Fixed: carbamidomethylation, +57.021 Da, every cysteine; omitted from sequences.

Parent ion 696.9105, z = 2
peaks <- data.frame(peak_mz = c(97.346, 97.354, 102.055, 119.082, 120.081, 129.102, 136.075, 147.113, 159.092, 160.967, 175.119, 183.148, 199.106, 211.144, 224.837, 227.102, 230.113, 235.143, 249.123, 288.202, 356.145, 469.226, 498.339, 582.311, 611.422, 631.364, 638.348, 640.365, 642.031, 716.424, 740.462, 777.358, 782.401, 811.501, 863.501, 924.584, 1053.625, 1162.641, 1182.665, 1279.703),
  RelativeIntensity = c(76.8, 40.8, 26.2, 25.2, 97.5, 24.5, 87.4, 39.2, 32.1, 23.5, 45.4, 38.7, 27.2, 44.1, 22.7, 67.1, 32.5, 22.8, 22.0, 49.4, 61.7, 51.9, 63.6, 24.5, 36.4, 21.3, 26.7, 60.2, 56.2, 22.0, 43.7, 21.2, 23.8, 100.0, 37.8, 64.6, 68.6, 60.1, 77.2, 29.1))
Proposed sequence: LPEELAELPLIR
Match confidence: 99%
Modified residues: none
Monoisotopic mass: 1391.8024 Da
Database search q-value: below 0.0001
From protein: Leucine rich repeats and calponin homology domain containing 3 (LRCH3, A0A8C0TUW7)
Location: 209-220
Taxon: Canis lupus
Observed mass: 1391.806 Da
Peak identities: y(1) +R = 175.119 | y(2) +I = 288.202 | y(4) +PL = 498.339 | y(5) +L = 611.422 | y(6) +E = 740.462 | y(7) +A = 811.501 | y(8) +L = 924.584 | y(9) +E = 1053.625 | y(10) +E = 1182.665 | y(11)++ +P = 640.365 | b(2) +LP = 211.144 | b(4) +EE = 469.226 | b(5) +L = 582.311 | y(11)-H2O++ = 631.364 | a(2) = 183.148 | internal PE-CO = 199.106 | internal PE = 227.102 | internal PEE = 356.145 | imm E = 102.055

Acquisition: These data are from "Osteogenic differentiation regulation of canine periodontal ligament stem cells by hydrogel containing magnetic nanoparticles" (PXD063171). This sample is of Canis lupus lupus origin. Sample details: material: periodontal ligament stem cells. Enzyme used for proteolysis: trypsin. Tandem mass spectra were obtained on Q Exactive.